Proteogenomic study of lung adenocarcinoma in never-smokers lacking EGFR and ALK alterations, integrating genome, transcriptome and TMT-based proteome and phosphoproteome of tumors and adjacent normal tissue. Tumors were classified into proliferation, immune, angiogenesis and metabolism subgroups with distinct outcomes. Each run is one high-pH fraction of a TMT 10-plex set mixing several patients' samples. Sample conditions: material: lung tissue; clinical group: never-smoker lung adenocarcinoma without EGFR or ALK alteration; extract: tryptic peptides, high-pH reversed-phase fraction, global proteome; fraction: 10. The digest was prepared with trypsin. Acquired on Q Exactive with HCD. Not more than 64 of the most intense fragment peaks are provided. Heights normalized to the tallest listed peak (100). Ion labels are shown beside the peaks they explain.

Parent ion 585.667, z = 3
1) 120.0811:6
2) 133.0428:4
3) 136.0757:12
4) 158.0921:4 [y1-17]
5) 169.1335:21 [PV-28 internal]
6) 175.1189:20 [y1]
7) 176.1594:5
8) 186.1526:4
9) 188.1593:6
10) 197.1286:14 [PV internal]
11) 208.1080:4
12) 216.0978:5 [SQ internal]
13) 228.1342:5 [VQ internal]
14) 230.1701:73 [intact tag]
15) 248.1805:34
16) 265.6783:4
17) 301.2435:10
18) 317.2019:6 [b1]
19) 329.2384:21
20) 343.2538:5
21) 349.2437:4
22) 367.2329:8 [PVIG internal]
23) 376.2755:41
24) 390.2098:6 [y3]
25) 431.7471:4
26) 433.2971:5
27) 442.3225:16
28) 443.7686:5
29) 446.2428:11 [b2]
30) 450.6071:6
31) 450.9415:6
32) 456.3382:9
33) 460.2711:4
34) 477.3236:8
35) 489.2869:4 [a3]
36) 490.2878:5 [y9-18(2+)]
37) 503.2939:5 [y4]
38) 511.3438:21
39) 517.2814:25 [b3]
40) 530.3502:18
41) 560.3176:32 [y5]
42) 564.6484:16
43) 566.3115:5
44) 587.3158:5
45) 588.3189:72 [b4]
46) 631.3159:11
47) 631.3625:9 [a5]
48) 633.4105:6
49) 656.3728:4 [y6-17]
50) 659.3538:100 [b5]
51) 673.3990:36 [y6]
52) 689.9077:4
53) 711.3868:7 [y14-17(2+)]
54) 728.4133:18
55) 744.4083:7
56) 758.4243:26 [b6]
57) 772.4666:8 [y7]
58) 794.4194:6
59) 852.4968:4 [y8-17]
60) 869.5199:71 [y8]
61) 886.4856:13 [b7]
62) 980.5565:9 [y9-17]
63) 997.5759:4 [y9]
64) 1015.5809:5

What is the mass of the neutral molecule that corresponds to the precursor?
1753.979 Da, i.e. (m/z − 1.00728) × 3.

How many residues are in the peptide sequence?
Residue count: 15.

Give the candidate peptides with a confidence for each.
[TMT6plex]-SEAAAVQPVIGISQR - 0.99

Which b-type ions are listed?
b1, b2, b3, b4, b5, b6 and b7.

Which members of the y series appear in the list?
y1, y3, y4, y5, y6, y7, y8 and y9.